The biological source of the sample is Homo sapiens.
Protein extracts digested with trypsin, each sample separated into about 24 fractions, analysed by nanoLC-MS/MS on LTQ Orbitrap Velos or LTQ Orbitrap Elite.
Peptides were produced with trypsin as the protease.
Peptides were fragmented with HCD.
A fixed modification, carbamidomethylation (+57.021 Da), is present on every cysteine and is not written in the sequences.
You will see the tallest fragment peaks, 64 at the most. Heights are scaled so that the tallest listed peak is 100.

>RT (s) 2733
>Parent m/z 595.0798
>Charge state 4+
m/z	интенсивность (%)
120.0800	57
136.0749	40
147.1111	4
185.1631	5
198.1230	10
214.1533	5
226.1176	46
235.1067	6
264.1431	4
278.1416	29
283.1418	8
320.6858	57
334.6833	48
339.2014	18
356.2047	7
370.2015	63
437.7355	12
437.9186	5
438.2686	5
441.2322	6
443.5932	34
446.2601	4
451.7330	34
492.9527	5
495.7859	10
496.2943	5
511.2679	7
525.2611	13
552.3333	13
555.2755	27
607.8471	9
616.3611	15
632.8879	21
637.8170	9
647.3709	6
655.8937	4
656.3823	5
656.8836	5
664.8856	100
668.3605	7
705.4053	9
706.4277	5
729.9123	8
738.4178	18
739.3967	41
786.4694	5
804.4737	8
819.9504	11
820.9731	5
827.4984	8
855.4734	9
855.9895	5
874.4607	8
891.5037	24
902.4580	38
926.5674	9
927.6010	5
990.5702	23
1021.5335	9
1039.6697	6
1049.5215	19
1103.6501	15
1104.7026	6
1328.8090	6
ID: FRHNIAYFPQIVSVAARM[Oxidation]LK (0.99)
Elemental formula: C110H173N31O26S | Mass error: +0.5 ppm | Protein match: Isochorismatase domain-containing protein 2 (ISOC2, Q96AB3) | Protein positions: 27-46 | Measured neutral mass: 2376.290 Da | Order not shown by the fragments: F1-H3, A15-L19
Peak annotations:
120.0800  Imm-F
136.0749  Imm-Y
147.1111  y1
198.1230  internal-PQ-CO
226.1176  internal-PQ
235.1067  internal-AY
278.1416  b4++
334.6833  b5++
339.2014  internal-PQI
370.2015  b6++
437.7355  y8-NH3++
438.2686  internal-PQIV
441.2322  b3
443.5932  y12+++
446.2601  y8++
451.7330  b7++
495.7859  y9++
525.2611  b8++
552.3333  y10++
555.2755  b4
607.8471  y11-NH3++
616.3611  y11++
632.8879  y12-CH4SO++
637.8170  b10++
656.3823  y12-NH3++
656.8836  y12-NH3++ isotope
664.8856  y12++
668.3605  b5
705.4053  y6
729.9123  y13-NH3++
738.4178  y13++
739.3967  b6
804.4737  y7
819.9504  y14++
855.4734  y15++
874.4607  a7
891.5037  y8
902.4580  b7
926.5674  y9-CH4SO
990.5702  y9
1021.5335  a8
1049.5215  b8
1103.6501  y10